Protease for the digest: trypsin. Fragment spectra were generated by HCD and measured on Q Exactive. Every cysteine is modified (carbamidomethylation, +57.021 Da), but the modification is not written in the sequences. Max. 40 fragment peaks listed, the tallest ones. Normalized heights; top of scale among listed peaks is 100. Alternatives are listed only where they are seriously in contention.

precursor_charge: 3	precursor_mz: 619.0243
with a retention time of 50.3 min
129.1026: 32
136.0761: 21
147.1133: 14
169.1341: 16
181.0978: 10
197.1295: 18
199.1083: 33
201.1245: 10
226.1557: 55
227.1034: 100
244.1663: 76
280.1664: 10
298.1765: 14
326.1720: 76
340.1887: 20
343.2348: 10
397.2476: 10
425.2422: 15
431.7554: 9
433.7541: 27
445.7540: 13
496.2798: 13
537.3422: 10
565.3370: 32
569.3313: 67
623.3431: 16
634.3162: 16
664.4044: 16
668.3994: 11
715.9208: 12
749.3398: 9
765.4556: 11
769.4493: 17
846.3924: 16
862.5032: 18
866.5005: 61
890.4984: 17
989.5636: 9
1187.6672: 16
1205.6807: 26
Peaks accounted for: {"y1": 147.1133, "y2": 244.1663, "y3": 343.2348, "y5": 569.3313, "y6": 668.3994, "y7": 769.4493, "y8": 866.5005, "y8(2+)": 433.7541, "y11": 1205.6807, "y13(2+)": 715.9208, "y14(2+)": 765.4556, "b2": 197.1295, "b3": 326.1720, "b4": 425.2422, "b9": 989.5636, "b11": 1187.6672, "y1-18": 129.1026, "y2-18": 226.1557, "a2": 169.1341, "a3": 298.1765, "a4": 397.2476, "int(PT-18)": 181.0978, "int(PT)": 199.1083, "int(TV)": 201.1245, "int(PE)": 227.1034, "int(PEL)": 340.1887, "int(PKPEL)": 565.3370, "int(PTVPEV)": 623.3431}
Possible sequences:
* VPEVPKPELPTVPEVPK (confidence 0.99)
Chemical formula: C87H143N19O25
Calculated mass: 1854.0503 Da
Precursor error: +0.4 ppm
Explained intensity: 83%
Bond coverage: 11 of 16
Protein match: Protein PELPK1 (PELPK1, Q9LXB8)
Measured neutral mass: 1854.051 Da
Residues the ladder does not order: V1-P2, P5-K6, P7-L9, P13-E14